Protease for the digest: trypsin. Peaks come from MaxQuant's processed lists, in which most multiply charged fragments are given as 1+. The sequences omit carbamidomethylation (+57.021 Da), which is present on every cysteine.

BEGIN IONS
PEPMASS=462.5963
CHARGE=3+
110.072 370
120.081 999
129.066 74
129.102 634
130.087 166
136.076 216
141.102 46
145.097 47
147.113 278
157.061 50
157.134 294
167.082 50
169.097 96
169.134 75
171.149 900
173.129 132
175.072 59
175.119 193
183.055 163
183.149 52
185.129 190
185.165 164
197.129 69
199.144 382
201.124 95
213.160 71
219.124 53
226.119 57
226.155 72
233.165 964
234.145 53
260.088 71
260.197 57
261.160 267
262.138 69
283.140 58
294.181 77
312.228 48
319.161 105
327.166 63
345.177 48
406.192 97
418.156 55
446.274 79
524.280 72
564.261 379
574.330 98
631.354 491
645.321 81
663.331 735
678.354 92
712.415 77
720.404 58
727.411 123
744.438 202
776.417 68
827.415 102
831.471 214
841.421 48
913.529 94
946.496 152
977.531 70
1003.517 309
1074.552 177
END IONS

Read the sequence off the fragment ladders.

The precursor at m/z 462.5963, charge 3+, has a neutral mass of 1384.767 Da.

Start at 19.018 (water plus a proton) and follow the y series from the C-terminus:
y1 147.113: +128.095 = K
y? 446.274: +299.161 = possibly L/I + W (order not shown)
y? 574.330: +128.056 = possibly Q, or A + G (order not shown)
y? 631.354: +57.024 = G
y? 744.438: +113.084 = L/I
y? 831.471: +87.033 = S
y? 946.496: +115.025 = a gap consistent with D
y? 1003.517: +57.021 = G
y? 1074.552: +71.035 = A
What is left from the last y ion to MH+: 311.22 = an open gap

b series, reading in from the N-terminus, initial value a proton (1.007):
b2 199.144: +198.137 = a gap consistent with V + V
b3 312.228: +113.084 = L/I

What the steps support is <gap 198.137>LAG<gap 115.025>SLG<gap 128.056><gap 299.161>K; they leave the rest open. L = Leu or Ile.

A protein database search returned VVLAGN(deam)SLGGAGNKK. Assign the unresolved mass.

The gap of 198.137 is VV, calculated 198.137.
The gap of 115.025 is N(deam), calculated 115.027.
The gap of 128.056 is GA, calculated 128.059.
The gap of 299.161 is GNK, calculated 299.159.
The whole peptide comes to 1384.767 Da, against 1384.767 measured.

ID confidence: 0.98
Matched peaks: 147.113 is y1 | 446.274 is y4 | 574.330 is y6 | 631.354 is y7 | 744.438 is y8 | 831.471 is y9 | 946.496 is y10 | 1003.517 is y11 | 1074.552 is y12 | 199.144 is b2 | 312.228 is b3 | 129.102 is y1-H2O | 130.087 is y1-NH3 | 727.411 is y8-NH3 | 171.149 is a2 | 260.088 is int. GN(deam)S